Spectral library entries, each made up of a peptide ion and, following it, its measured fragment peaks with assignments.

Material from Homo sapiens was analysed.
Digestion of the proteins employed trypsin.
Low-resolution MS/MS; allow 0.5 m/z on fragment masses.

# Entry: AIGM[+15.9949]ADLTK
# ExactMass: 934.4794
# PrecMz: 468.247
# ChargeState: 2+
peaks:
157.09,0.138 a2;175.15,0.010;185.08,0.115 b2;197.26,0.020;
198.90,0.015;211.34,0.012;225.36,0.011;242.19,0.039 b3;
248.25,0.011;249.20,0.017;272.17,0.013;297.25,0.021;
310.45,0.023;318.72,0.043;319.33,0.048;321.91,0.026;
347.65,0.029;353.96,0.038;354.87,0.039;361.08,0.030;
375.21,0.027;376.26,0.076 y7(2+);389.56,0.094;410.74,0.127;
432.98,0.107 y8(2+);436.51,0.050;450.24,0.165;450.98,0.298;
452.01,0.040;459.10,0.284;459.93,0.214;511.56,0.013;
547.41,0.083 y5;548.45,0.010 y5+i;563.42,0.011;569.32,0.013;
575.41,0.026 b6;576.31,0.023;594.27,0.018;609.30,0.011;
614.41,0.013;623.83,0.018;636.63,0.034;687.38,0.027;
688.15,0.044;691.41,0.018;694.47,0.042 y6;713.55,0.022;
722.34,0.020;733.34,0.027 y7-H2O;751.41,1.000 y7;752.52,0.296 y7+i;
753.60,0.019;789.67,0.020;790.46,0.031
$$$$
Chance of being right: 0.99